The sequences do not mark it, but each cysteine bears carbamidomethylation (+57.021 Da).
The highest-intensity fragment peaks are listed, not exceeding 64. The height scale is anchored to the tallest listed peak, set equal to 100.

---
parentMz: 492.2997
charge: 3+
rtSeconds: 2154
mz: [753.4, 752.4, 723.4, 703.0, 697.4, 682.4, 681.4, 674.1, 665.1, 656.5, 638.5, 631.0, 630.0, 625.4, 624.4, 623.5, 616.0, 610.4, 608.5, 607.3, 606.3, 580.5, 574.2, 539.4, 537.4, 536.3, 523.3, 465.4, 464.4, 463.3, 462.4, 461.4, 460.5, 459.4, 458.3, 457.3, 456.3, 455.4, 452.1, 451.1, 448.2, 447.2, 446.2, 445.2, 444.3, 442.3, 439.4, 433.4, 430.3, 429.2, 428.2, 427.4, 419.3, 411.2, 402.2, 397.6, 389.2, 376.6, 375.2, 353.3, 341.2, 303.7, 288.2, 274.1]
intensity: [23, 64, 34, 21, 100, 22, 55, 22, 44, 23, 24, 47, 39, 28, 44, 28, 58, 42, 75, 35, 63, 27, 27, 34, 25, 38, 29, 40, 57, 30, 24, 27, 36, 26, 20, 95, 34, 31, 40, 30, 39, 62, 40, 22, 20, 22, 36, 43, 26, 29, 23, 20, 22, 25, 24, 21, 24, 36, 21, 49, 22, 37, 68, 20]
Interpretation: RVPVATVAAAHAALK
How sure: 99%
Next best: -
Precursor error: -0.5 ppm
Precursor neutral mass: 1473.877 Da
Order not fixed by the main ion series: R1-A5
Peak annotations:
341.2,y7^2
402.2,y4
433.4,b9^2
523.3,b5
539.4,y5
608.5,b13^2
610.4,y6
624.4,b6
665.1,b14^2
681.4,y7
682.4,y7+i
723.4,b7
752.4,y8
753.4,y8+i

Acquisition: The specimen is from Trypanosoma cruzi Dm28c. Experimental condition: strain: Dm28c; genotype: wild type. Enzyme: trypsin. Instrument: LTQ Orbitrap XL ETD. Low-resolution MS/MS; allow 0.5 m/z on fragment masses.